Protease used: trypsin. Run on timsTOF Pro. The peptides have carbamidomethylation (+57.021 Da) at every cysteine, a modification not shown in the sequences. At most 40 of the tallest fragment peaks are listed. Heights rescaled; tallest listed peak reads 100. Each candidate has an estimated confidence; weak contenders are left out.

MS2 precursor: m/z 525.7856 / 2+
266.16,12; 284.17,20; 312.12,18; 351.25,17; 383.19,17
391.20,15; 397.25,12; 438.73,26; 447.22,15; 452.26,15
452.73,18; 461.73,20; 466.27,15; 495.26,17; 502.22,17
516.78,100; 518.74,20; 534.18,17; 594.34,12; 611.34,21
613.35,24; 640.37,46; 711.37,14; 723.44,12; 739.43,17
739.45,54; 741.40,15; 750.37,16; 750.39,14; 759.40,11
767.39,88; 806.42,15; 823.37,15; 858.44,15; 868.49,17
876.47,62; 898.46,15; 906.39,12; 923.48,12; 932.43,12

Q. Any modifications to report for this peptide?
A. Yes, record cyclisation to pyroglutamate on the N-terminus.

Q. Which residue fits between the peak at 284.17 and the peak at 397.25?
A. The gap is 113.08, which matches leucine or isoleucine (L/I), residue mass 113.08.

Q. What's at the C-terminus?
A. Lysine, symbol K.

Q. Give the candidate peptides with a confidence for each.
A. [Gln->pyro-Glu]-QAEVDKLHK
Estimated confidence: 99%

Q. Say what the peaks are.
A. y2 284.17, b3 312.12, y3 397.25, b8²⁺ 452.73, p-H2O²⁺ 516.78, y5 640.37, y6 739.45, b7-NH3 750.37, b7 767.39, y7 868.49